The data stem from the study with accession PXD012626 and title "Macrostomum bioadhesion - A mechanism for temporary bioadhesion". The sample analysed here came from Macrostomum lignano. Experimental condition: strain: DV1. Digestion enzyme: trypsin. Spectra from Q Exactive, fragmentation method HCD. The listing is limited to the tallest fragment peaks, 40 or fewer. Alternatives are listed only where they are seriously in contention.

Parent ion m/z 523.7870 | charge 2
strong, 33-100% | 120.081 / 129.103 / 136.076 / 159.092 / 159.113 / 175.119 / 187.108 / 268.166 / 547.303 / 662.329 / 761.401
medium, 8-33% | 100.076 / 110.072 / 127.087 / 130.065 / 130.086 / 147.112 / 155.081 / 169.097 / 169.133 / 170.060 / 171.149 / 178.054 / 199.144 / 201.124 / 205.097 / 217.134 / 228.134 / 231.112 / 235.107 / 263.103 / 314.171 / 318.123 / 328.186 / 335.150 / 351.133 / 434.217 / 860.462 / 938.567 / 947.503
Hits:
1) VSVVDLVC[Carbamidomethyl]R | very strong, 99%
Monoisotopic mass: 1045.5590 Da; Precursor error: +0.4 ppm; Bonds covered: 8 of 8; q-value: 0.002; Measured neutral mass: 1045.559 Da; Cleavage: one end was not made by the enzyme
Identified fragments:
| m/z | ion |
|---|---|
| 175.119 | y1 |
| 335.150 | y2 |
| 434.217 | y3 |
| 547.303 | y4 |
| 662.329 | y5 |
| 761.401 | y6 |
| 860.462 | y7 |
| 947.503 | y8 |
| 187.108 | b2 |
| 318.123 | y2-NH3 |
| 169.097 | b2-H2O |
| 268.166 | b3-H2O |
| 159.113 | a2 |
| 171.149 | VV-CO internal |
| 199.144 | VV internal |
| 314.171 | VVD internal |
| 328.186 | VDL internal |